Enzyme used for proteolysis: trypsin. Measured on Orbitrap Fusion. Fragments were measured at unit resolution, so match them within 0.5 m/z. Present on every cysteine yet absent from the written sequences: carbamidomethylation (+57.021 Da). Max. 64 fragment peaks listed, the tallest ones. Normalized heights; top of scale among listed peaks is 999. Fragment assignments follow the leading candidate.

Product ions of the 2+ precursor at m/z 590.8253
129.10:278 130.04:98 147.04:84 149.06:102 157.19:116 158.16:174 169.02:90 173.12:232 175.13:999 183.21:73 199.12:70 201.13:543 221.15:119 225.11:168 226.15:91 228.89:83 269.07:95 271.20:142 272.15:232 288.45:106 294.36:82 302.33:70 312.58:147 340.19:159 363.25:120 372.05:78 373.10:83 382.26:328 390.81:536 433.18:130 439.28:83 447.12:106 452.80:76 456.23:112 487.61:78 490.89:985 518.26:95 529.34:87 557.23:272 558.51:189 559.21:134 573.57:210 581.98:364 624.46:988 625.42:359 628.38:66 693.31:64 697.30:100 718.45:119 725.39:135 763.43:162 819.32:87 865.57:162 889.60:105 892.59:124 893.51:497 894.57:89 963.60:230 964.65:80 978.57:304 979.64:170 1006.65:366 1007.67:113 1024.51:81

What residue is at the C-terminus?
R (arginine).

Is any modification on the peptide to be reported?
No, none.

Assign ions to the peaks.
175.13 y1 +R | 456.23 y4 +PAL | 624.46 y6 +PA | 390.81 y7^2 +R | 490.89 y9^2 +AE | 201.13 b2 +AE | 272.15 b3 +A | 557.23 b5 +ER | 725.39 b7 +PA | 893.51 b9 +PA | 1006.65 b10 +L | 157.19 y1-H2O | 158.16 y1-NH3 | 271.20 y2-NH3 | 439.28 y4-NH3 | 892.59 y8-NH3 | 963.60 y9-NH3 | 183.21 b2-H2O | 173.12 a2 | 529.34 a5 | 581.98 p-H2O^2 | 625.42 y6 M+1 | 894.57 b9 M+1 | 964.65 y9-NH3 M+1 | 1007.67 b10 M+1

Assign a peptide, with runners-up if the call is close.
AEAERPAPALR 0.99